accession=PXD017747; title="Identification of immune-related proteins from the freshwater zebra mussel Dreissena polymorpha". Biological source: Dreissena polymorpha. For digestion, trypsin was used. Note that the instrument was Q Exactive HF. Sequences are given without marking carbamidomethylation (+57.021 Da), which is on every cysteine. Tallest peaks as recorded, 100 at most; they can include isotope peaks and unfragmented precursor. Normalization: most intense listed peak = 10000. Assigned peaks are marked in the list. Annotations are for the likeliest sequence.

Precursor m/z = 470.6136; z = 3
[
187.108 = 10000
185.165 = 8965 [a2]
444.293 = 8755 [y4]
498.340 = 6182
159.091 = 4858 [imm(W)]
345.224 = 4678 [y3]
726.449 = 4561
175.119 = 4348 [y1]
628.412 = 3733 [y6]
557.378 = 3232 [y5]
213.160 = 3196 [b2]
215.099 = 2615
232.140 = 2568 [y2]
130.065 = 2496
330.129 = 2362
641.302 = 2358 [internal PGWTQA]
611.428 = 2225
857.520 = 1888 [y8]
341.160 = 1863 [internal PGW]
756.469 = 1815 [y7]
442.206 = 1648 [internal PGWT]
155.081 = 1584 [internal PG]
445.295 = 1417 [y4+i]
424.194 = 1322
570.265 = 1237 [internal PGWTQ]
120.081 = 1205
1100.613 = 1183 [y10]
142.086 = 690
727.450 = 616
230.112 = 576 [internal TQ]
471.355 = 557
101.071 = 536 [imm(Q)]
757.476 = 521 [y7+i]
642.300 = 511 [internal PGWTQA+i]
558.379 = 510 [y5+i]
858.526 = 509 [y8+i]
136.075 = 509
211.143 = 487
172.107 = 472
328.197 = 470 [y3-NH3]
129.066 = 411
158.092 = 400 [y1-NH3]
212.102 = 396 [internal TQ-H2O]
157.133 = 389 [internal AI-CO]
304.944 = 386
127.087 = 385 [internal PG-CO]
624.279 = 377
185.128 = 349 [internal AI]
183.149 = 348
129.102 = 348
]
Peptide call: LVPGWTQAIVIGR
Estimated probability: 0.99
Alternative assignments: none close
Mods: none; Formula: C66H108N18O16; Monoisotopic mass: 1408.8191 Da; Matched intensity: 63%; Backbone bonds with an ion: 10 of 12; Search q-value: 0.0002; Source protein: Isocitrate dehydrogenase [NADP] (DPMN_020982, A0A9D4NM55); Position in protein: 158-170; Observed mass: 1408.819 Da; Residues the ladder does not order: L1-V2, G4-W5